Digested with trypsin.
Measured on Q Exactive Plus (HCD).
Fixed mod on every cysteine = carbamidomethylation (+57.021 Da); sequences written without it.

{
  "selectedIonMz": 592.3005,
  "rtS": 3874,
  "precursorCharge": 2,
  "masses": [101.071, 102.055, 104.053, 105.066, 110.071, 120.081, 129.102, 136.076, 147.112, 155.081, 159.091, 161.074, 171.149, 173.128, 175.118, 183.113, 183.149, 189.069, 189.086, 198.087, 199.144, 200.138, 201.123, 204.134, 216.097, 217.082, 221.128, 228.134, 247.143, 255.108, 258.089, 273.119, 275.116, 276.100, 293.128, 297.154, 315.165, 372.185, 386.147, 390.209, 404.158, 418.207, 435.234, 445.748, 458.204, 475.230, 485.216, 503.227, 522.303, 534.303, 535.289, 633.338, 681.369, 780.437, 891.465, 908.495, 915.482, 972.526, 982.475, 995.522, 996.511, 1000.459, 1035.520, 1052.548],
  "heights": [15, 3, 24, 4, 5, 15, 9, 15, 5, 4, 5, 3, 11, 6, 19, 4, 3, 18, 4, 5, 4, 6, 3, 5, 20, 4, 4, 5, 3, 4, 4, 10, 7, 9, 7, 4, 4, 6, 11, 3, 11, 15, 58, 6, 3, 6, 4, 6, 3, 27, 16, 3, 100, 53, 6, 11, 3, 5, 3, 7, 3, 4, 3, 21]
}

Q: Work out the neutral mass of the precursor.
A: 1182.586 Da, from (m/z − 1.00728) × 2.

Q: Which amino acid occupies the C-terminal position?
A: R = arginine.

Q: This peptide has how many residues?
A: Residues: 10.

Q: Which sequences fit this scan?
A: {"MGSQVFVPYR": "confident"}

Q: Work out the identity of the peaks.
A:
Q immonium: 101.071
M immonium: 104.053
F immonium: 120.081
Y immonium: 136.076
a2: 161.074
y1: 175.118
b2: 189.069
int. SQ-H2O: 198.087
int. QV-CO: 200.138
int. SQ: 216.097
int. QV: 228.134
int. VF: 247.143
int. GSQ-H2O: 255.108
b3-H2O: 258.089
int. GSQ: 273.119
b3: 276.100
int. SQV-H2O: 297.154
int. SQV: 315.165
int. GSQV: 372.185
b4-H2O: 386.147
b4: 404.158
y3-NH3: 418.207
y3: 435.234
a5: 475.230
b5-H2O: 485.216
b5: 503.227
y4: 534.303
y5: 681.369
y6: 780.437
y7-NH3: 891.465
y7: 908.495
y8: 995.522
y9-NH3: 1035.520
y9: 1052.548

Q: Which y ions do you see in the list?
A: y1, y3, y4, y5, y6, y7, y8 and y9.

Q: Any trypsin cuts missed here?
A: Missed sites: 0.

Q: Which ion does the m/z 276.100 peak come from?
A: At m/z 276.100 the ion is b3, which denotes the first 3 residues (MGS), charge 1+.

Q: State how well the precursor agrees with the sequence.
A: The calculated m/z equals 592.3001; accordingly, the error equals +0.7 ppm.